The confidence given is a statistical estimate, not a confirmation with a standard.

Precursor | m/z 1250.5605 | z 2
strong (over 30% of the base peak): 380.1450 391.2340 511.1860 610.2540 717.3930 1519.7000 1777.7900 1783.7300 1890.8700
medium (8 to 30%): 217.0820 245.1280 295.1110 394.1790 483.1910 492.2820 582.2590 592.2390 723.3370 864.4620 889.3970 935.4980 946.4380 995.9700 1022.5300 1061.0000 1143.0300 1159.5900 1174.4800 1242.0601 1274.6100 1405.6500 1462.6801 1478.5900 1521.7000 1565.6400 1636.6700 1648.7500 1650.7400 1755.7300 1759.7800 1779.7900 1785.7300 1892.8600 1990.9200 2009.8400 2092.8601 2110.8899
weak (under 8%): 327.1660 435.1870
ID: SEYMVIEEGGMN(+0.98)HSAFPQTPFK - confident
Mods: deamidation on N12
Calculated monoisotopic mass: 2499.1086 Da
Bond coverage: 17 of 21
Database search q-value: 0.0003
Observed mass: 2499.106 Da
Residues the ladder does not order: S1-E2, P17-Q18, P20-K22
Ions assigned:
y3 391.2340
y4 492.2820
y6 717.3930
y7 864.4620
y8 935.4980
y9 1022.5300
y10 1159.5900
y11 1274.6100
y12 1405.6500
y13 1462.6801
y14 1519.7000
y15 1648.7500
y16 1777.7900
y16²⁺ 889.3970
y17 1890.8700
y19²⁺ 1061.0000
b2 217.0820
b3 380.1450
b4 511.1860
b5 610.2540
b6 723.3370
b13 1478.5900
b15 1636.6700
b16 1783.7300
y16-H2O 1759.7800
b5-H2O 592.2390
b19-NH3 2092.8601
a4 483.1910
a5 582.2590
a16 1755.7300
prec-NH3²⁺ 1242.0601
int FP 245.1280
int YM 295.1110
int PQT 327.1660
int YMV 394.1790

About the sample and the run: The biological source of the sample is Mus musculus. Recorded for this sample: material: brain. For digestion, trypsin was used. The mass spectrometer was Q Exactive.